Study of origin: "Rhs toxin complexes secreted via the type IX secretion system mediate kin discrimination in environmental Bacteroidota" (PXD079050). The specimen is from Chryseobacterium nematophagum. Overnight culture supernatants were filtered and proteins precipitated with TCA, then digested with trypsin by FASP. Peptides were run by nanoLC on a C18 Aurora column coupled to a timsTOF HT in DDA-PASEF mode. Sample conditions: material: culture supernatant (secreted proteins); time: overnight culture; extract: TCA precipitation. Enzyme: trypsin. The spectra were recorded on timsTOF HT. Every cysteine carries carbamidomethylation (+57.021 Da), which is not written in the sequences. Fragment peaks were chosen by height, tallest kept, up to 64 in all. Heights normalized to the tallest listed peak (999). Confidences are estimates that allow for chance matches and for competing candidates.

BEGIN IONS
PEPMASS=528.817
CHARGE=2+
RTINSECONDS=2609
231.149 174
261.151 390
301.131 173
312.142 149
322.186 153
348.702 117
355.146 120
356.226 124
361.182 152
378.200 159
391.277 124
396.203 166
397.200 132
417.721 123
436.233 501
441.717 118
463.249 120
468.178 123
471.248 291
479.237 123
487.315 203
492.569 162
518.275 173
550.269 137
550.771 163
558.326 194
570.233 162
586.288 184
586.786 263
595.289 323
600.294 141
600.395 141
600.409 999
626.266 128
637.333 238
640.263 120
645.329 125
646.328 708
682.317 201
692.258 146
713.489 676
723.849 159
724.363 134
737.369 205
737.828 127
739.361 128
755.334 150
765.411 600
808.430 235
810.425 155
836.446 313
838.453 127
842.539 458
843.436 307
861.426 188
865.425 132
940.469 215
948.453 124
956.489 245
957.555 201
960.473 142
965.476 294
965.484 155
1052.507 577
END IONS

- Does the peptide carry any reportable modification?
  No, there is none to report.

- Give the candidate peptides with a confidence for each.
  #1 VDEILLLGGK: high, 99%

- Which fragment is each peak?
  {"261.151": "y3", "356.226": "y4-H2O", "487.315": "y5", "600.409": "y6", "713.489": "y7", "842.539": "y8", "957.555": "y9"}